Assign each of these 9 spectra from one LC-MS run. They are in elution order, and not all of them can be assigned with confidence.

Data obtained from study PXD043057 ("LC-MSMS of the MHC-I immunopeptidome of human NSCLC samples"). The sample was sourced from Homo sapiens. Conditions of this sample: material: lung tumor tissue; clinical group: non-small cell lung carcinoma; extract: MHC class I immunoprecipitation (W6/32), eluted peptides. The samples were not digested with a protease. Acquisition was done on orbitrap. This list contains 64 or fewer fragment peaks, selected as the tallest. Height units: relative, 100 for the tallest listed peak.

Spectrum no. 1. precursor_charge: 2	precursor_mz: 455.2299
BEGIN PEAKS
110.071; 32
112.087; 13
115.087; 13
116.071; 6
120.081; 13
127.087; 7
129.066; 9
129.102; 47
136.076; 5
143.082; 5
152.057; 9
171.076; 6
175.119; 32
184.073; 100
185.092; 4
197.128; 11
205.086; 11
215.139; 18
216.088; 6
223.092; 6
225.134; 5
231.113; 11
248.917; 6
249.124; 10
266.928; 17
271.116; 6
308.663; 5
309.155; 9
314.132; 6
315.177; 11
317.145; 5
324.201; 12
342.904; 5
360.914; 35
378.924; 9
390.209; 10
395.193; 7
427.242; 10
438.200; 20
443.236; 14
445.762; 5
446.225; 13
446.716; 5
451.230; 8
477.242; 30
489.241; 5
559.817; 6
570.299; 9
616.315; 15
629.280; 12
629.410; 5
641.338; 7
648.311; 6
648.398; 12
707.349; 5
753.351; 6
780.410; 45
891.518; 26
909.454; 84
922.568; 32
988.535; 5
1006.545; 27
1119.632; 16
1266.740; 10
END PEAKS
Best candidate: unidentified

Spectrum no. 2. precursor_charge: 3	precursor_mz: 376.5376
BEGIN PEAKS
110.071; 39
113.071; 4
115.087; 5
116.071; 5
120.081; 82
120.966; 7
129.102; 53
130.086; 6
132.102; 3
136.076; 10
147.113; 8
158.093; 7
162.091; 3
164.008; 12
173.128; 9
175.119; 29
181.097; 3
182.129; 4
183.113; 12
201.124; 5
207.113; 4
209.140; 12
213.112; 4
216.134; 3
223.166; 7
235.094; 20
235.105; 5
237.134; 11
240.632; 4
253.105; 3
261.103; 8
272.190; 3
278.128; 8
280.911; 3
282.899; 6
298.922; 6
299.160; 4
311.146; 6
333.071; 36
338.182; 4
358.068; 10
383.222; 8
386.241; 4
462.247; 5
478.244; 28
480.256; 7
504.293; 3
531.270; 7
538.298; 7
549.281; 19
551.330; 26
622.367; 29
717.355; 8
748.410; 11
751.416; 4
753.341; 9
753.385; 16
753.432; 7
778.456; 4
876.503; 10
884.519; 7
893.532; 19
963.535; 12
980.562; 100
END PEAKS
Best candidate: HVKDVATVCR (99%)
Molecular formula: C47H82N16O14S
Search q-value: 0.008
Residues the ladder does not order: H1-V2, K3-D4
Fragment ions:
imm H: 110.071
y1: 175.119
y4: 478.244
y5: 549.281
a2: 209.140
b2: 237.134
y2: 278.128
y2-NH3: 261.103
y1-NH3: 158.093
y5-H2O: 531.270
b4: 480.256
b4-H2O: 462.247
b7: 751.416
b4²⁺: 240.632

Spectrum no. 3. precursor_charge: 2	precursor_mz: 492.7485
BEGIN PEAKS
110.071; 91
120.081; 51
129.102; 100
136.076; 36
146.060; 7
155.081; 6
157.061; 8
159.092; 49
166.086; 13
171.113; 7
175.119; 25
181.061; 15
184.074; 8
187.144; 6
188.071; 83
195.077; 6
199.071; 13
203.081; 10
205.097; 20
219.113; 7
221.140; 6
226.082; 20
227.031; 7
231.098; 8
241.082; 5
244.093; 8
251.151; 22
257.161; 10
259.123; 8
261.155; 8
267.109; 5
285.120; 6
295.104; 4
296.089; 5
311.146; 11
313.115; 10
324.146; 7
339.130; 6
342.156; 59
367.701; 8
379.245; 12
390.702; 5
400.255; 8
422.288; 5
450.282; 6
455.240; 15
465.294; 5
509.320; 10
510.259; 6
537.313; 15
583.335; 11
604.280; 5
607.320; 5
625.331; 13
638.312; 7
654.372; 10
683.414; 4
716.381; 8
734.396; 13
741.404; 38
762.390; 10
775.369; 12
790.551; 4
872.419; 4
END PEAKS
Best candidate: ENSAKLHW (99%)
Molecular formula: C44H65N13O13
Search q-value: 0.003
Residues the ladder does not order: E1-N2
Fragment ions:
imm H: 110.071
y2: 342.156
imm W: 159.092
y6: 741.404
y1: 205.097
b2-H2O: 226.082
y3: 455.240
b6-H2O: 625.331
internal KLH: 379.245
y4: 583.335
b3-H2O: 313.115
y5: 654.372
b7-H2O: 762.390
b2: 244.093
internal SAKL: 400.255
y2-H2O: 324.146
internal AKLH: 450.282
b7²⁺: 390.702

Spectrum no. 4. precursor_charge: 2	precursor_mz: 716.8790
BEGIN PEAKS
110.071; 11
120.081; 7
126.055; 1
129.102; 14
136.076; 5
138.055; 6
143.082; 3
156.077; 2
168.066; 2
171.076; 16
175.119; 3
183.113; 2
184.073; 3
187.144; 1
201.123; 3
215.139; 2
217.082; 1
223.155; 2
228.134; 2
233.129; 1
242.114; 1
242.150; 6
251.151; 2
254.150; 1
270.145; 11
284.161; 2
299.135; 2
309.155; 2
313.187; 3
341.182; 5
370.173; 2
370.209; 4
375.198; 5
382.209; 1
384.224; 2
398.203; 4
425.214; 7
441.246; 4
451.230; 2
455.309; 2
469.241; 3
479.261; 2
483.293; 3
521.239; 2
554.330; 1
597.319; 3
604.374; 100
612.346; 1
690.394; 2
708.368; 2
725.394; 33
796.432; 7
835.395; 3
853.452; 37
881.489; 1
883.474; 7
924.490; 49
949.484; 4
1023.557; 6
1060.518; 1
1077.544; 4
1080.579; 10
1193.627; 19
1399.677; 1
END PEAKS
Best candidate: unknown

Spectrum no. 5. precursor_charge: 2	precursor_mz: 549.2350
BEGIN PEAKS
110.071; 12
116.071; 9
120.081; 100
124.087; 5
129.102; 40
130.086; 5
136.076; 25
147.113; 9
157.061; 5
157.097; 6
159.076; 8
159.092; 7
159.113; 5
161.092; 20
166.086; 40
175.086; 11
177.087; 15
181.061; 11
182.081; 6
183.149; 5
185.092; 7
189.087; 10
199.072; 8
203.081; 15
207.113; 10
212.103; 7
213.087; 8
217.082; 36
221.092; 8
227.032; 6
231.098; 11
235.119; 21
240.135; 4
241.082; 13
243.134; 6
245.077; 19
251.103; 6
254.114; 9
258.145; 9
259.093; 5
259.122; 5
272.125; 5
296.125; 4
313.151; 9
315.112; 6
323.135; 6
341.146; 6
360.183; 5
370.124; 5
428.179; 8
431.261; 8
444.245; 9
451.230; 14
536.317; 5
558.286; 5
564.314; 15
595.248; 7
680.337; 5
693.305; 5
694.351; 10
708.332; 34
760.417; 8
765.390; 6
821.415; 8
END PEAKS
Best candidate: unassigned

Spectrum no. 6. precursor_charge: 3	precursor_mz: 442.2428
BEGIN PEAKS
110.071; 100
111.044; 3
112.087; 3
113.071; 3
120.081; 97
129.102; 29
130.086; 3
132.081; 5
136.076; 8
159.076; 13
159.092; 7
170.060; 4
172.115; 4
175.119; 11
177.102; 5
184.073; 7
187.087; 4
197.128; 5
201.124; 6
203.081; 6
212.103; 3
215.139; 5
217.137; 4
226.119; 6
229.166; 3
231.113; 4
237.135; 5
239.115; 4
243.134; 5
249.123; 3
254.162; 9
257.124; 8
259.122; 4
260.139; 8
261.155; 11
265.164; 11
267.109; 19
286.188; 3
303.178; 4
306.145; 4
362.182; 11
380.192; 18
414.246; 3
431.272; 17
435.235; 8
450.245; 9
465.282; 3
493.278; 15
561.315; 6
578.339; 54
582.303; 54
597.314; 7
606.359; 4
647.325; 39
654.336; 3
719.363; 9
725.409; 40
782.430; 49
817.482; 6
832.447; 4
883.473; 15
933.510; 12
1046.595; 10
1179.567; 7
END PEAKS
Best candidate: none found

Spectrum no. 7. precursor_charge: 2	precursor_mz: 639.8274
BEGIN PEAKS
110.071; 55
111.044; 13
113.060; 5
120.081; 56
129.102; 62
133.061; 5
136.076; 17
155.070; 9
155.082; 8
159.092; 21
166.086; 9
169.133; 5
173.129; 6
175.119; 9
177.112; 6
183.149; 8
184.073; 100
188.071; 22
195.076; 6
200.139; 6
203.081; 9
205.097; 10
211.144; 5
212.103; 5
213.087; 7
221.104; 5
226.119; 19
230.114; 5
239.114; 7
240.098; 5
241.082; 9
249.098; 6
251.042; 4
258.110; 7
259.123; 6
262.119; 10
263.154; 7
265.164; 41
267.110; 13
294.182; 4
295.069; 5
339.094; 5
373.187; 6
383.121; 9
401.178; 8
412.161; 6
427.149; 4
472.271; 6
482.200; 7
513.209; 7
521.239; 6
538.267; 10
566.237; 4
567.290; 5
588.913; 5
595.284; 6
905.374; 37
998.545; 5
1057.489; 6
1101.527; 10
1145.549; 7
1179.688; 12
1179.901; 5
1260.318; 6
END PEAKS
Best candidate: HEYTINNLKF (30%); other (70%)
Fragment ions:
imm F: 120.081
imm H: 110.071
imm Y: 136.076
b2: 267.110
y1: 166.086
b4-H2O: 513.209
a2: 239.114
b3-H2O: 412.161
b2-H2O: 249.098
y2: 294.182

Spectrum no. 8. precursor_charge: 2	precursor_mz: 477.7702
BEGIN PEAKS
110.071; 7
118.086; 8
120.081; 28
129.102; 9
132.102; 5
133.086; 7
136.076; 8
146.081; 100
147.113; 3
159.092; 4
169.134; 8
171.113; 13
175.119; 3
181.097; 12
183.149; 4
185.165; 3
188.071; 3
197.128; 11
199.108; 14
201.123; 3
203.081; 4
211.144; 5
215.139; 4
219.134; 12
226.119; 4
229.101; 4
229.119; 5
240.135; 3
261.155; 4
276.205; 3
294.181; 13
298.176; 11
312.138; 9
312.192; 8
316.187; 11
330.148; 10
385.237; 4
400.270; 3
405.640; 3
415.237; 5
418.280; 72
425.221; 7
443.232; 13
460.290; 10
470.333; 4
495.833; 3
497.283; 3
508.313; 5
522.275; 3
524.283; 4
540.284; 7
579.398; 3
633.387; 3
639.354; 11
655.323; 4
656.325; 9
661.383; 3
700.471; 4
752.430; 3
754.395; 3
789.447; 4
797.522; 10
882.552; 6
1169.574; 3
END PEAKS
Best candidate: MPTLPVPTV (98%)
Molecular formula: C44H75N9O12S
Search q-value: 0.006
Residues the ladder does not order: M1-P2
Fragment ions:
b4: 443.232
y2: 219.134
y3-H2O: 298.176
y3: 316.187
b6: 639.354
b3: 330.148
b3-H2O: 312.138
y1: 118.086
b4-H2O: 425.221
b5: 540.284
a4: 415.237
b2: 229.101
y2-H2O: 201.123
b5-H2O: 522.275

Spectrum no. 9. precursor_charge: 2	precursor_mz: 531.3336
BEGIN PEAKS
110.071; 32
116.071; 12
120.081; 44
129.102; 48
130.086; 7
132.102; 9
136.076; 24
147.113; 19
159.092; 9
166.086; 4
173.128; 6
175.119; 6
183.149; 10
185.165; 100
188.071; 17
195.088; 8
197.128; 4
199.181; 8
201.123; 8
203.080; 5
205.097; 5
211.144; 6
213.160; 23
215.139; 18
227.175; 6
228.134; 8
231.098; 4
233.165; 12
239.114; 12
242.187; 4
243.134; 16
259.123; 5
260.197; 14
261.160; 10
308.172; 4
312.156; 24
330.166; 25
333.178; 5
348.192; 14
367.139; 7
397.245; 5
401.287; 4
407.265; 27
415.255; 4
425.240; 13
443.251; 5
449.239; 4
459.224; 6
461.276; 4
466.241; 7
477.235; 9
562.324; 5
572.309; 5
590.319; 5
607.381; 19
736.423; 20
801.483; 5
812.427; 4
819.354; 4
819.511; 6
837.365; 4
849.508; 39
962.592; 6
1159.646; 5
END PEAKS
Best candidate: VILESIFLK (99%)
Molecular formula: C52H88N10O13
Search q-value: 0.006
Residues the ladder does not order: S5-I6
Fragment ions:
a2: 185.165
y1-H2O: 129.102
imm F: 120.081
y7: 849.508
y3: 407.265
internal LES: 330.166
internal LES-H2O: 312.156
b2: 213.160
y6: 736.423
y5: 607.381
y1: 147.113
y2: 260.197
internal SIF: 348.192
internal ESIF: 477.235
y1-NH3: 130.086
y8: 962.592
internal ILES: 443.251
y2-H2O: 242.187
internal SIFL: 461.276